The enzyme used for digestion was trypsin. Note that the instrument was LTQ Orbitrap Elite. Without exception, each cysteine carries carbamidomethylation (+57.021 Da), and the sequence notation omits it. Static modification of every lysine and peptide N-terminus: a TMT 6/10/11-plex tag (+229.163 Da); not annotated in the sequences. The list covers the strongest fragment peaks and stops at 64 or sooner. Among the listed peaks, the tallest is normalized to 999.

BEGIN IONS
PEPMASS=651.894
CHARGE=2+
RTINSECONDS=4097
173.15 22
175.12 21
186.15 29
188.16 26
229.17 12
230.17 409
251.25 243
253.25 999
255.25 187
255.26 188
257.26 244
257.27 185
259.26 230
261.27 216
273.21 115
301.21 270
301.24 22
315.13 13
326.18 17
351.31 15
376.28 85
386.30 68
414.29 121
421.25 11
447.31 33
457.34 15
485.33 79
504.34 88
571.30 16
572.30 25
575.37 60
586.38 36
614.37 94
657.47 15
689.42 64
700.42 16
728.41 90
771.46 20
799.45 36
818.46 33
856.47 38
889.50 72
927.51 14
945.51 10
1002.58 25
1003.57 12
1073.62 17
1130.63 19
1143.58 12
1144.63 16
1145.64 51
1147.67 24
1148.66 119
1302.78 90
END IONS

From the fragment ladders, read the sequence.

In neutral form, the 2+ precursor at m/z 651.894 has a mass of 1301.773 Da.

y ladder, read from the C-terminal end, beginning with water plus a proton (19.018):
y1 376.28: +357.26 = K(+229.16)
y2 447.31: +71.03 = A
y3 504.34: +57.03 = G
y4 575.37: +71.03 = A
y5 689.42: +114.05 = N
y6 818.46: +129.04 = E
y7 889.50: +71.04 = A
y8 1002.58: +113.08 = L/I
Last y ion to whole peptide (MH+): 300.20 = A with the terminal +229.16

b fragments, read from the N-terminus, starting with one proton (1.007):
b1 301.21: +300.20 = A with the terminal +229.16
b2 414.29: +113.08 = L/I
b3 485.33: +71.04 = A
b4 614.37: +129.04 = E
b5 728.41: +114.04 = N
b6 799.45: +71.04 = A
b7 856.47: +57.02 = G
b8 927.51: +71.04 = A
Between the last b ion and the whole peptide (MH+ - H2O): 357.26 = K(+229.16)

Matched peptide: AIAENAGAK. Calculated mass: 1301.771 Da. Caveat: nothing in these steps tells L from I.

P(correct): 99%
Marked peaks: y1+ +K 376.28; y2+ +A 447.31; y3+ +G 504.34; y4+ +A 575.37; y5+ +N 689.42; y6+ +E 818.46; y7+ +A 889.50; y8+ +I 1002.58; b1+ +A 301.21; b2+ +I 414.29; b3+ +A 485.33; b4+ +E 614.37; b5+ +N 728.41; b6+ +A 799.45; b7+ +G 856.47; b8+ +A 927.51; a1+ 273.21; a2+ 386.30; a3+ 457.34; a4+ 586.38; a5+ 700.42; a6+ 771.46; prec+ 1302.78; AEN internal 315.13; tag ion 230.17